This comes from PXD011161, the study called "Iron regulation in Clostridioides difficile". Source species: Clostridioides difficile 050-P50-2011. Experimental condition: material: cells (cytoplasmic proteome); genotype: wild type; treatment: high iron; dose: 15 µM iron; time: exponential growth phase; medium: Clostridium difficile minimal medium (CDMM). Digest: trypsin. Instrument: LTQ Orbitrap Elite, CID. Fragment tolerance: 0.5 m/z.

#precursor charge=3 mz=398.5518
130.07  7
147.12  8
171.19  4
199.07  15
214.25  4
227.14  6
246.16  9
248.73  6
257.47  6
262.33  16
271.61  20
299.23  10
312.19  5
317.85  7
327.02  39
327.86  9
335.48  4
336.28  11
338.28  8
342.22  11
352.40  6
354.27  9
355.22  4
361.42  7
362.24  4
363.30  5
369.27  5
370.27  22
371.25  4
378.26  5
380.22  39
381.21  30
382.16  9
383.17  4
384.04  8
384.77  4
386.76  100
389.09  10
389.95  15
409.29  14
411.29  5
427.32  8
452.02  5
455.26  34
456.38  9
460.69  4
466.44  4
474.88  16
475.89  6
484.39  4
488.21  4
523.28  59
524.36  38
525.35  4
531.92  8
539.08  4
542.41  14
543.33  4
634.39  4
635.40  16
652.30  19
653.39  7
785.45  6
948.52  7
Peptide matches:
  LIDLSENYVK	0.99
Modifications: none
Intensity explained: 42%
Species: Clostridioides difficile
Observed mass: 1192.634 Da
Order taken from the database: none
Peak labels:
130.07,y1-NH3
147.12,y1
227.14,b2
246.16,y2
262.33,y4++
271.61,b5++
327.02,y5++
336.28,b6++
342.22,b3
370.27,y6++
409.29,y3
455.26,b4
456.38,b4 isotope
474.88,b8++
484.39,y8++
523.28,y4
542.41,b5
543.33,b5 isotope
652.30,y5
785.45,b7
948.52,b8